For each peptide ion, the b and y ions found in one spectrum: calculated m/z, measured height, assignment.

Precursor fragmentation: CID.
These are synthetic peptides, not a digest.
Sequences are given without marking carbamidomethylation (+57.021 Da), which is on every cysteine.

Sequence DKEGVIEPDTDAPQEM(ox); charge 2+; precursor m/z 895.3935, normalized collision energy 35
295.096	20 <y2>
373.172	10 <b3>
423.154	10 <y3>
430.193	10 <b4>
520.207	480 <y4>
529.262	70 <b5>
591.244	130 <y5>
642.346	320 <b6>
684.320	20 <b13++>
706.271	50 <y6>
748.349	20 <b14++>
771.388	899 <b7>
807.319	50 <y7>
812.870	200 <b15++>
837.880	10 <y15++>
868.441	40 <b8>
983.468	70 <b9>
1019.399	999 <y9>
1084.516	60 <b10>
1148.441	370 <y10>
1199.543	130 <b11>
1261.525	130 <y11>
1270.580	430 <b12>
1417.615	20 <y13>
1495.691	70 <b14>
1546.658	10 <y14>
1624.734	20 <b15>

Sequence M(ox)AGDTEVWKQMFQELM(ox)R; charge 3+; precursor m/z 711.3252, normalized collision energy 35
219.080	29 <b2>
276.101	29 <b3>
322.154	43 <y2>
346.673	14 <y5++>
391.128	43 <b4>
420.208	58 <y6++>
435.238	58 <y3>
485.728	43 <y7++>
492.176	29 <b5>
517.734	29 <b9++>
549.757	43 <y8++>
564.281	145 <y4>
581.763	116 <b10++>
613.805	159 <y9++>
621.218	87 <b6>
647.284	116 <b11++>
692.340	290 <y5>
720.287	43 <b7>
756.379	174 <y11++>
784.847	43 <b13++>
820.900	174 <y12++>
839.408	261 <y6>
849.369	72 <b14++>
871.424	348 <y13++>
905.911	43 <b15++>
906.366	101 <b8>
928.937	304 <y14++>
957.448	999 <y15++>
970.448	101 <y7>
979.428	72 <b16++>
992.966	130 <y16++>
1034.461	43 <b9>
1098.507	87 <y8>
1162.520	14 <b10>
1293.560	14 <b11>

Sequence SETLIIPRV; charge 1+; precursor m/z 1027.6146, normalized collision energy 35
318.130	30 <b3>
371.240	100 <y3>
431.214	60 <b4>
484.324	40 <y4>
544.298	110 <b5>
597.408	30 <y5>
657.382	40 <b6>
710.492	60 <y6>
811.540	999 <y7>
910.536	170 <b8>

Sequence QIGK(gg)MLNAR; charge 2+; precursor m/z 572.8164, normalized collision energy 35
175.119	130 <y1>
242.150	130 <b2>
246.156	300 <y2>
271.158	60 <b4++>
299.171	40 <b3>
360.199	629 <y3>
393.221	90 <b6++>
423.734	170 <y6++>
452.245	320 <y7++>
473.283	500 <y4>
485.761	100 <b8++>
508.787	240 <y8++>
541.309	380 <b4>
604.324	999 <y5>
672.350	160 <b5>
785.434	330 <b6>
846.461	80 <y6>
899.477	70 <b7>
903.483	529 <y7>
970.514	30 <b8>
1016.567	110 <y8>

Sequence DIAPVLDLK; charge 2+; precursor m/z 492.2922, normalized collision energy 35
229.118	450 <b2>
260.197	40 <y2>
300.155	320 <b3>
342.718	100 <y6++>
375.224	30 <y3>
378.237	150 <y7++>
587.376	10 <y5>
609.361	20 <b6>
684.429	819 <y6>
724.388	30 <b7>
755.466	999 <y7>
837.472	20 <b8>

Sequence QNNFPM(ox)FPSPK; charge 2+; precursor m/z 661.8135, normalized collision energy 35
243.109	30 <b2>
244.166	30 <y2>
331.198	20 <y3>
357.152	30 <b3>
410.207	50 <y7++>
428.250	110 <y4>
483.741	20 <y8++>
504.220	80 <b4>
540.763	20 <y9++>
575.319	70 <y5>
597.784	60 <y10++>
601.273	10 <b5>
722.354	20 <y6>
748.308	10 <b6>
819.407	999 <y7>
895.377	30 <b7>
966.475	90 <y8>
1079.462	20 <b9>
1080.518	90 <y9>
1194.561	10 <y10>

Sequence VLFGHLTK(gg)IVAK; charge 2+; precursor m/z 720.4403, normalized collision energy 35
213.160	30 <b2>
218.150	40 <y2>
317.218	90 <y3>
360.228	30 <b3>
384.724	10 <b7++>
387.248	10 <y6++>
417.250	40 <b4>
430.302	60 <y4>
505.793	30 <b8++>
512.319	320 <y8++>
540.830	260 <y9++>
554.309	140 <b5>
562.335	70 <b9++>
611.869	50 <b10++>
614.364	999 <y10++>
647.388	130 <b11++>
667.393	260 <b6>
670.906	290 <y11++>
672.440	140 <y5>
768.440	70 <b7>
773.488	380 <y6>
886.572	340 <y7>
1010.578	130 <b8>
1023.631	130 <y8>
1080.652	220 <y9>
1123.662	140 <b9>
1222.731	190 <b10>
1227.721	110 <y10>
1293.768	150 <b11>

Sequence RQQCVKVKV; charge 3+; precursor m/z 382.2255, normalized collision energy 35
118.086	90 <y1>
207.116	60 <b3++>
237.176	20 <y4++>
246.181	70 <y2>
285.167	100 <b2>
287.132	120 <b4++>
345.250	70 <y3>
366.725	290 <y6++>
400.713	30 <b6++>
413.226	120 <b3>
430.755	70 <y7++>
450.248	649 <b7++>
473.345	230 <y4>
494.784	30 <y8++>
514.295	999 <b8++>
572.413	60 <y5>
573.256	150 <b4>
672.325	150 <b5>
732.444	10 <y6>
800.420	140 <b6>
899.488	50 <b7>

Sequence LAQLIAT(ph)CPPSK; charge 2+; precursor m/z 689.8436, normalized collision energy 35
234.145	10 <y2>
313.187	190 <b3>
331.198	80 <y3>
385.151	10 <y6++>
420.670	10 <y7++>
426.271	310 <b4>
428.250	999 <y4>
477.212	20 <y8++>
533.754	50 <y9++>
539.355	460 <b5>
588.281	410 <y5>
597.783	250 <y10++>
610.392	340 <b6>
633.302	160 <y11++>
769.295	360 <y6>
791.406	20 <b7>
840.332	799 <y7>
951.437	160 <b8>
953.416	370 <y8>
1048.490	20 <b9>
1066.500	180 <y9>
1145.542	10 <b10>
1232.574	30 <b11>

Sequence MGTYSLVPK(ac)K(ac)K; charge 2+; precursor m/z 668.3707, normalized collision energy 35
290.117	10 <b3>
453.180	10 <b4>
487.324	30 <y3>
523.816	20 <y8++>
540.212	30 <b5>
574.340	30 <y9++>
584.377	999 <y4>
653.296	70 <b6>
683.445	240 <y5>
752.365	260 <b7>
796.529	90 <y6>
849.417	10 <b8>
883.561	110 <y7>
1046.625	20 <y8>
1147.672	30 <y9>
1189.629	10 <b10>

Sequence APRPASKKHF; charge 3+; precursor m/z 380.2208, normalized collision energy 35
166.086	456 <y1>
216.124	18 <y3++>
247.148	18 <b5++>
280.171	18 <y4++>
290.664	53 <b6++>
303.145	263 <y2>
323.687	53 <y5++>
325.198	263 <b3>
354.711	35 <b7++>
359.206	158 <y6++>
418.759	543 <b8++>
422.251	18 <b4>
431.240	70 <y3>
485.783	88 <y8++>
487.288	999 <b9++>
493.288	70 <b5>
534.309	456 <y9++>
559.335	35 <y4>
580.320	35 <b6>
646.367	18 <y5>
708.415	105 <b7>
836.510	123 <b8>

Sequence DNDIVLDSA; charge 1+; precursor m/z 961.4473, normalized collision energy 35
345.104	60 <b3>
458.188	150 <b4>
504.266	130 <y5>
557.257	500 <b5>
617.350	30 <y6>
670.341	460 <b6>
732.377	40 <y7>
785.368	519 <b7>
846.420	40 <y8>
872.400	999 <b8>

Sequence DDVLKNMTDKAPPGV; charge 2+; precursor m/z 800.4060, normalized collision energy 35
272.160	170 <y3>
330.130	140 <b3>
342.190	20 <y7++>
369.213	999 <y4>
440.250	100 <y5>
443.214	80 <b4>
458.234	30 <y9++>
515.255	20 <y10++>
568.345	190 <y6>
571.309	40 <b5>
579.303	130 <y11++>
580.784	20 <b10++>
616.303	40 <b11++>
635.845	130 <y12++>
664.829	110 <b12++>
683.372	250 <y7>
685.352	380 <b6>
713.356	260 <b13++>
741.867	210 <b14++>
742.893	350 <y14++>
784.420	160 <y8>
816.392	60 <b7>
915.460	110 <y9>
917.440	60 <b8>
1029.503	360 <y10>
1032.467	210 <b9>
1157.598	120 <y11>
1160.562	150 <b10>
1231.599	819 <b11>
1270.682	30 <y12>
1328.651	50 <b12>